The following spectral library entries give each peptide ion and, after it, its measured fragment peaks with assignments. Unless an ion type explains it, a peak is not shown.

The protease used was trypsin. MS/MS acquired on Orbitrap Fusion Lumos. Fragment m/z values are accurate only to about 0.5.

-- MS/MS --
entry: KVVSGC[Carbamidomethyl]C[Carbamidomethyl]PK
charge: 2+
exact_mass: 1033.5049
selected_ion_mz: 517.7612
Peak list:
• 129.12 — 21 [y1-H2O],
• 147.12 — 7 [y1],
• 226.20 — 12 [y2-H2O],
• 228.15 — 31 [b2],
• 244.22 — 100 [y2],
• 299.20 — 15 [a3],
• 327.19 — 4 [b3],
• 621.23 — 9 [y5],
• 708.26 — 38 [y6],
• 709.21 — 1 [y6+i],
• 807.31 — 4 [y7]
Confidence in the match: 0.99

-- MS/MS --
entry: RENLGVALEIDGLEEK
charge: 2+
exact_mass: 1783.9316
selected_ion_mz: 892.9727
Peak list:
• 129.19 — 40 [a1],
• 147.07 — 43 [y1],
• 258.19 — 62 [a2],
• 276.14 — 36 [y2],
• 286.06 — 38 [b2],
• 387.12 — 100 [y3-H2O],
• 427.30 — 39 [b8²⁺],
• 485.07 — 29 [a4],
• 491.63 — 28 [b9²⁺],
• 575.24 — 68 [y5],
• 641.35 — 27 [a6],
• 669.25 — 48 [b6],
• 690.11 — 24 [y6],
• 723.38 — 24 [b7-NH3],
• 853.39 — 31 [b8],
• 1210.59 — 33 [b11]
Confidence in the match: 0.99

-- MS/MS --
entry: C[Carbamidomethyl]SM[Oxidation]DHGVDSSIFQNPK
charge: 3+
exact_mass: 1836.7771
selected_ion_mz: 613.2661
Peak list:
• 110.06 — 13 [imm(H)],
• 120.14 — 33 [imm(F)],
• 129.16 — 38 [y1-H2O],
• 133.07 — 25 [a1],
• 147.12 — 19 [y1],
• 220.16 — 13 [a2],
• 226.18 — 14 [y2-H2O],
• 244.20 — 57 [y2],
• 358.23 — 36 [y3],
• 468.24 — 12 [y4-H2O],
• 486.23 — 31 [y4],
• 503.25 — 12 [b9²⁺],
• 633.34 — 100 [y5],
• 704.20 — 13 [b6],
• 746.45 — 33 [y6],
• 803.26 — 17 [b7]
Confidence in the match: 0.99

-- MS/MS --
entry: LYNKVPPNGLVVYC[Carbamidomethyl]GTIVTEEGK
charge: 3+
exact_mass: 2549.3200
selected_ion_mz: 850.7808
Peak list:
• 129.13 — 35 [y1-H2O],
• 136.12 — 42 [imm(Y)],
• 204.15 — 32 [y2],
• 249.21 — 48 [a2],
• 277.10 — 29 [b2],
• 358.17 — 44 [b6²⁺],
• 462.12 — 26 [y4],
• 492.26 — 50 [b9²⁺],
• 519.24 — 43 [b4],
• 563.16 — 100 [y5],
• 600.26 — 32 [b5-H2O],
• 618.29 — 56 [b5],
• 662.40 — 81 [y6],
• 775.33 — 23 [y7],
• 933.38 — 24 [y9]
Confidence in the match: 0.99